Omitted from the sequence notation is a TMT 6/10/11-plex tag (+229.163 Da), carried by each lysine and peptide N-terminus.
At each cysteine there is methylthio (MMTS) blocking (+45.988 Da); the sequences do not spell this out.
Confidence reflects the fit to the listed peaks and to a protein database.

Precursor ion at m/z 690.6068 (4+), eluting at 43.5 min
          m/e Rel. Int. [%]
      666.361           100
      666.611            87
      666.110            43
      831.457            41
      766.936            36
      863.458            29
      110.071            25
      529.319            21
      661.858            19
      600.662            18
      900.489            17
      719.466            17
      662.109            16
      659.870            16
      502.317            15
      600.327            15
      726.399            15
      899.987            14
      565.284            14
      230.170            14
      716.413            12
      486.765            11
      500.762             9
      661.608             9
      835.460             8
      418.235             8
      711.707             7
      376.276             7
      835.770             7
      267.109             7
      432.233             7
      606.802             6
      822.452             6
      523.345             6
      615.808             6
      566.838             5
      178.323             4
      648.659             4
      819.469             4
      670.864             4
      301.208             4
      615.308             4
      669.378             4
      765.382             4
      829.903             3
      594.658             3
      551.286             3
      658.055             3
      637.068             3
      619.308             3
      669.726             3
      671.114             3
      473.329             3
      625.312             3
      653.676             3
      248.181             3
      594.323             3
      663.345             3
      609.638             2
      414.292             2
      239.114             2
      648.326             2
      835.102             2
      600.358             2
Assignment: ALDAS[Phospho]GHHETLGEEQRPVFK
Estimated probability: 99%
Could also be: none close
Elemental formula: C112[13C]8H190N31[15N]2O39P; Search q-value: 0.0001; Protein match: KICSTOR complex protein ITFG2 (Itfg2, Q91WI7); Residues whose order the peaks leave open: S5-H7, G12-E13, Q15-R16, P17-V18
Peak annotations: imm. H = 110.071, cleaved tag = 230.170, HE-CO internal = 239.114, HE internal = 267.109, b1 = 301.208, y1 = 376.276, b2 = 414.292, b7-H3PO4++ = 432.233, b8-H3PO4++ = 500.762, y6++ = 502.317, y2 = 523.345, b3 = 529.319, b9-H3PO4++ = 565.284, y7++ = 566.838, y13+++ = 600.327, b4 = 600.358, y13+++ isotope = 600.662, b10-H3PO4++ = 615.808, y9++ = 659.870, prec-H3PO4++++ = 666.110, prec-H3PO4++++ isotope = 666.361, prec-H3PO4++++ 2nd isotope = 666.611, b5-H3PO4 = 669.378, y10++ = 716.413, y4 = 719.466, b6-H3PO4 = 726.399, b13-H3PO4++ = 765.382, y11++ = 766.936, y12-H2O++ = 822.452, b14-H3PO4++ = 829.903, y12++ = 831.457, b7-H3PO4 = 863.458, y13++ = 899.987, y13++ isotope = 900.489

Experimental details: Sample organism: Mus musculus. The sample: strain: C57BL/6J; material: quadriceps muscle; extract: TiO2 phosphopeptide enrichment (acetyl-lysine flow-through); sex: male; mixed groups: young, aged, aged + Corylin, pooled reference. Protease: trypsin. Instrument: Orbitrap Fusion Lumos.